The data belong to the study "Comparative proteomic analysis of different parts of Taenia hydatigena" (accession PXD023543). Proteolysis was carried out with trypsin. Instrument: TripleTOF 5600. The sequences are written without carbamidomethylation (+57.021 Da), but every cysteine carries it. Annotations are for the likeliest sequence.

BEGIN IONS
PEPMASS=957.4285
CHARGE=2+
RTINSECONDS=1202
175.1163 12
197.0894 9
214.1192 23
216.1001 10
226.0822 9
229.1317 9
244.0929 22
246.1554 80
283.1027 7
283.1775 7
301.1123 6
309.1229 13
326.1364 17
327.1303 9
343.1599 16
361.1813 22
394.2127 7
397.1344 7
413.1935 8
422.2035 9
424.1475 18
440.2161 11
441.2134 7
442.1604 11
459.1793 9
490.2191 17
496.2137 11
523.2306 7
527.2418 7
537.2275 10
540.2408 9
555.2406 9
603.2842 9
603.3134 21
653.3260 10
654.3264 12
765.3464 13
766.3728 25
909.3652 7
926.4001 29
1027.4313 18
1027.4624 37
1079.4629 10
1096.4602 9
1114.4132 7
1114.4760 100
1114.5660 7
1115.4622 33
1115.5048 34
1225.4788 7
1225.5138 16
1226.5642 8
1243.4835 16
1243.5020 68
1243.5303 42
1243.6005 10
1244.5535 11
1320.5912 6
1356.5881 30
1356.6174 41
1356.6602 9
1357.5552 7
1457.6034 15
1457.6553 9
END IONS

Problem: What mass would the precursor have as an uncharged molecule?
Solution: A neutral mass of 1912.842 Da follows from (m/z − 1.00728) × 2.

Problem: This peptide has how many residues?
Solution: A total of 17 residues.

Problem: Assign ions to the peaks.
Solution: y1+ (175.1163), b2-NH3+ (197.0894), b2+ (214.1192), int(NE-H2O) (226.0822), y2-NH3+ (229.1317), int(NE) (244.0929), y2+ (246.1554), int(NEG-H2O) (283.1027), int(NEG) (301.1123), b3-NH3+ (326.1364), b3+ (343.1599), y3+ (361.1813), y4+ (490.2191), b6-H2O+ (540.2408), y5+ (603.3134), b7-H2O+ (653.3260), y6+ (766.3728), y7-NH3+ (909.3652), y7+ (926.4001), y8+ (1027.4624), y9-H2O+ (1096.4602), y9+ (1114.4760), y10-H2O+ (1225.5138), y10+ (1243.5303), y11+ (1356.6174), y12+ (1457.6553)

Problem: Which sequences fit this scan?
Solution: VNEGGTLESTCYLEDAR
Reliability: 0.99

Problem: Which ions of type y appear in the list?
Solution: y1, y2, y3, y4, y5, y6, y7, y8, y9, y10, y11 and y12.

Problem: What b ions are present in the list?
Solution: b2 and b3.

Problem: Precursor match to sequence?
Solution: The deviation from the calculated m/z of 957.4309 is -2.5 ppm.

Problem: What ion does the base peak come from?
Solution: Ion: y9+. m/z: 1114.4760. Corresponds to the last 9 residues (STCYLEDAR), charge 1+.